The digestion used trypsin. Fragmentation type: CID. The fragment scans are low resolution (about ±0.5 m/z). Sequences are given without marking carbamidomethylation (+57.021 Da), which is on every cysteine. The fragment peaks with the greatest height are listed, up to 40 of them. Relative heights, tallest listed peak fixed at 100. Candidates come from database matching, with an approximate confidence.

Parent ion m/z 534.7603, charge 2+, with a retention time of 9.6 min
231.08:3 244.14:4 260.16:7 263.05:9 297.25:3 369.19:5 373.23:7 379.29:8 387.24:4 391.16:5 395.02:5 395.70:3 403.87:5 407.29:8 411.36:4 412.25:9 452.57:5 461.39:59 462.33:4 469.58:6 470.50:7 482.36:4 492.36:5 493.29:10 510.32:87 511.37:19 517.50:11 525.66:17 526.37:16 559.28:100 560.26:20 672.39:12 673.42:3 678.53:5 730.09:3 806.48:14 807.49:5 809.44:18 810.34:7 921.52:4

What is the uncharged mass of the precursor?
1067.506 Da, calculated as (m/z − 1.00728) × 2.

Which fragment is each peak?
{"260.16": "b2", "263.05": "y2", "369.19": "a3", "373.23": "y3-H2O", "379.29": "b3-H2O", "391.16": "y3", "461.39": "b8 2+", "482.36": "a4", "492.36": "b4-H2O", "493.29": "b4-NH3", "510.32": "b4", "511.37": "b4 isotope", "525.66": "p-H2O 2+", "559.28": "y5", "560.26": "y5 isotope", "672.39": "y6", "673.42": "y6 isotope", "678.53": "b6", "806.48": "b7", "807.49": "b7 isotope", "809.44": "y7", "810.34": "y7 isotope", "921.52": "b8"}

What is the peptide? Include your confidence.
#1 MKHLPAQDE 99%